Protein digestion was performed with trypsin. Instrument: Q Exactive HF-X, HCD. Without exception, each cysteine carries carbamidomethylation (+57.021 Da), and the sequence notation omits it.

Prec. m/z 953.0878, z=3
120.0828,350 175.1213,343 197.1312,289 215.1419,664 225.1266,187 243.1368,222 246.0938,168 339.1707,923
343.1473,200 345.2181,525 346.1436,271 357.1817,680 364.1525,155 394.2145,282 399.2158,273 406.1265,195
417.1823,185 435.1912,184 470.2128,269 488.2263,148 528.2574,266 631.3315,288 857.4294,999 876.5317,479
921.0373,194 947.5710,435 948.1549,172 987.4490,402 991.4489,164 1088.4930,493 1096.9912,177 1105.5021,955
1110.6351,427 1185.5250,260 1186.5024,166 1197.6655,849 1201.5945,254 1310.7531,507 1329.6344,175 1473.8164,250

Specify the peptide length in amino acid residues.
Number of residues: 23.

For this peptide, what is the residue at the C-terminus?
Arginine, written R.

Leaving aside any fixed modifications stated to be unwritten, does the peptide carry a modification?
The answer is no.

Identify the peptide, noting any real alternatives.
* EINMCPMNFFEDQLTGCEIESHR (0.99)

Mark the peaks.
120.0828 imm. F, 175.1213 y(1), 215.1419 a(2), 225.1266 b(2)-H2O, 243.1368 b(2), 246.0938 internal NM, 339.1707 b(3)-H2O, 343.1473 internal PMN, 357.1817 b(3), 399.2158 y(3), 406.1265 internal NMC, 470.2128 b(4)-H2O, 488.2263 b(4), 528.2574 y(4), 987.4490 y(8), 991.4489 y(16)++, 1088.4930 y(9), 1096.9912 y(18)-NH3++, 1105.5021 y(18)++, 1185.5250 y(19)++, 1329.6344 y(11)

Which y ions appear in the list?
y1, y3, y4, y8, y9, y11, y16, y18 and y19.

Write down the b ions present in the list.
b2, b3 and b4.

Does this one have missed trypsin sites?
Zero missed sites.

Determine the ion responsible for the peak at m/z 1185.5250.
The ion y(19)++ accounts for m/z 1185.5250: the last 19 residues (CPMNFFEDQLTGCEIESHR), charge 2+.